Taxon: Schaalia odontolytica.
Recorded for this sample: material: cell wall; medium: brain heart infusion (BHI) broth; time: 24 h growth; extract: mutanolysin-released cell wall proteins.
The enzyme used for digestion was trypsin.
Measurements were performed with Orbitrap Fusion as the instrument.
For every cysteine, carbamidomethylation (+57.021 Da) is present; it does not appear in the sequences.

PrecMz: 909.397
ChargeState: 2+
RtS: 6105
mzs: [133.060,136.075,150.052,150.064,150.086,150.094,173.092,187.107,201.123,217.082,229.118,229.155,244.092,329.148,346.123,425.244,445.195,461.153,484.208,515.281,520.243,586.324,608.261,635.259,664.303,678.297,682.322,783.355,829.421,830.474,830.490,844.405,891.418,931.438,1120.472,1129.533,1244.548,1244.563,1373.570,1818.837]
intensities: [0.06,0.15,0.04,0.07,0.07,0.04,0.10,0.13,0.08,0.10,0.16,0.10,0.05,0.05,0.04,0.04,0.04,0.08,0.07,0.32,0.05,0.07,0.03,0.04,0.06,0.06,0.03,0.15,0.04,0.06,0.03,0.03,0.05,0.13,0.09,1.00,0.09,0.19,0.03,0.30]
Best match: VESEEDPTSEEAPAAEK (99%)
PTMs: none | Calculated monoisotopic mass: 1816.7850 Da | Explained intensity: 53% | Protein match: AI-2E family transporter (APY09_00395, A0A0V8RXS5) | Protein positions: 465-481 | Precursor neutral mass: 1816.779 Da | Order taken from the database: V1-E2, S3-E4, P7-T8, P13-K17
Annotation:
201.123 → a2
217.082 → internal ES
229.118 → b2
346.123 → internal ESE
445.195 → b4
461.153 → internal SEED
515.281 → y5
586.324 → y6
678.297 → y13-H2O²⁺
844.405 → y8
931.438 → y9
1129.533 → y11
1244.563 → y12